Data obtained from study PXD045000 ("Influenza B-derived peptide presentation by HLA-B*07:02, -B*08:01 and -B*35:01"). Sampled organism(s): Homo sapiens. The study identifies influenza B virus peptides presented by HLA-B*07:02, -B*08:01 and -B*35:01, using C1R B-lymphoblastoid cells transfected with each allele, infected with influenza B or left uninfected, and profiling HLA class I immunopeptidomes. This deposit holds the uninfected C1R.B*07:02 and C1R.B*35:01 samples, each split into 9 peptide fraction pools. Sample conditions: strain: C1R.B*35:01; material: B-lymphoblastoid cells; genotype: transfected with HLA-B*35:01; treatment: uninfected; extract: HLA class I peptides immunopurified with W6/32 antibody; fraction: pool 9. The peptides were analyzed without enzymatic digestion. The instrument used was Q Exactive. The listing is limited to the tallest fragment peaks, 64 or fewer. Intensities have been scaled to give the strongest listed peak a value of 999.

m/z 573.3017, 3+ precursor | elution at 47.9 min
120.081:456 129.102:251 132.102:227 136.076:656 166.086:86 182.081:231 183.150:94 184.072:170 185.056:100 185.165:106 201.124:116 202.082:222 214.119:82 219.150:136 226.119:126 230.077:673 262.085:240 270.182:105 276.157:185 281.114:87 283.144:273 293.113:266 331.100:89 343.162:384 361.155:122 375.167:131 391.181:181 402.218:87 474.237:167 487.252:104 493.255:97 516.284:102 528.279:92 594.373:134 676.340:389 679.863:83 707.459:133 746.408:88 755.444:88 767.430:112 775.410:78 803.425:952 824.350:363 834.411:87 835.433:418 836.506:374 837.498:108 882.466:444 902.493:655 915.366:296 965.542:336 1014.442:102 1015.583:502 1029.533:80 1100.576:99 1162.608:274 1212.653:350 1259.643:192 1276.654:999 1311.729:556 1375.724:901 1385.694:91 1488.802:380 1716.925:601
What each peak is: y2 +KE (276.157), y3 +D (391.181), y6 +NKI (746.408), y7 +G (803.425), y7^2 (402.218), y8 +V (902.493), y9 +L (1015.583), y10 +M(ox) (1162.608), y11 +N (1276.654), y12 +V (1375.724), y13 +I (1488.802), b2 +ND (230.077), b3 +I (343.162), y11-64 (1212.653), y11-17 (1259.643), y12-64 (1311.729), y12-17^2 (679.863), a2 (202.082), int VN (214.119), int NM(ox) (262.085), int LVG (270.182), int VNM(ox) (361.155), int NM(ox)L (375.167), int IVNM(ox) (474.237)
Putative IDs:
#1 NDIVNM(ox)LVGNKIDKE 99%
Modifications: oxidation on M6 | Mass error: +6.8 ppm | Backbone bonds with an ion: 10 of 14 | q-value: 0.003 | Protein match: Ras-related protein Rab-18 (RAB18, Q9NP72) | Residues: 113-127 | Species: Homo sapiens | Measured neutral mass: 1716.883 Da